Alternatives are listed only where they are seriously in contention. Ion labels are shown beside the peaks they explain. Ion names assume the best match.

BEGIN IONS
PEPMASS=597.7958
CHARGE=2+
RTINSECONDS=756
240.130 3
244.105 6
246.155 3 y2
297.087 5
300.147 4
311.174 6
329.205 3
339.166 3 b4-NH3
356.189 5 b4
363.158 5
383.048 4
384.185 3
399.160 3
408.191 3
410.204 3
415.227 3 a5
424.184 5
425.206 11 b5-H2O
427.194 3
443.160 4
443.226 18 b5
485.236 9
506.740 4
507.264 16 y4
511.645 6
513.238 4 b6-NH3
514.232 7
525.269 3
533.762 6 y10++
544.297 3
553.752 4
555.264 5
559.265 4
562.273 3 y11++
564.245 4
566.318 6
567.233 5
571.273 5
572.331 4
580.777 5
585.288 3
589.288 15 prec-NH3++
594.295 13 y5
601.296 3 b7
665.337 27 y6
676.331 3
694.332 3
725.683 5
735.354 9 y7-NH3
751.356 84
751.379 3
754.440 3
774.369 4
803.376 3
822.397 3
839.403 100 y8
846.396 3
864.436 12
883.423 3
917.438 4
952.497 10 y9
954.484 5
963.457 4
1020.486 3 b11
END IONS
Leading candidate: AGNLSSASNFAR [99%]
Elemental formula: C49H79N17O18
Mass error: -1.5 ppm
Explained intensity: 47%
Cleavages seen: 10 of 11
Precursor neutral mass: 1193.577 Da
Stretches of unproven order: N9-F10

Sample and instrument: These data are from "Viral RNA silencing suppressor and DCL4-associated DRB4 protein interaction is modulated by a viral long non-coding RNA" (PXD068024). The sample was obtained from Nicotiana benthamiana. Proteins were cut into peptides with trypsin.